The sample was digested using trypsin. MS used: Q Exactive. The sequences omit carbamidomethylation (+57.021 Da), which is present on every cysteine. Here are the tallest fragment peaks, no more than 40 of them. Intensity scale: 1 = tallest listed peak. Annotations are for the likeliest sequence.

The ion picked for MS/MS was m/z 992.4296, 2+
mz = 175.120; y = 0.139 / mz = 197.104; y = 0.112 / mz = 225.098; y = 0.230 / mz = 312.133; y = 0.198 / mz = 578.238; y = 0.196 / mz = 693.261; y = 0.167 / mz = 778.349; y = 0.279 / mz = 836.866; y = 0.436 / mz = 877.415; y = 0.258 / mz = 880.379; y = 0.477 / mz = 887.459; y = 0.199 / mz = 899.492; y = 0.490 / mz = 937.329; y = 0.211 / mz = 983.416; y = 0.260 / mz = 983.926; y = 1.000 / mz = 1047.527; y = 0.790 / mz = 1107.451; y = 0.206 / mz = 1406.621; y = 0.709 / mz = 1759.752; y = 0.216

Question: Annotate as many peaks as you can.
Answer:
y1	175.120
y6	778.349
y7	877.415
y9	1047.527
y12	1406.621
y15	1759.752
y15^2	880.379
b2	225.098
b3	312.133
b5	578.238
b6	693.261
b8	937.329
b10	1107.451
a2	197.104
p-H2O^2	983.416
p-NH3^2	983.926

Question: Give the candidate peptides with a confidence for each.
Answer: SHSHEDEDGIVSSEYHR
Posterior probability: 99%

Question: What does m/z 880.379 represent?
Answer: Peak at m/z 880.379, assigned y15^2: the last 15 residues (SHEDEDGIVSSEYHR), charge 2+.

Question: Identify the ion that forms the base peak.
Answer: Assignment for m/z 983.926: p-NH3^2, i.e. the whole peptide after loss of ammonia.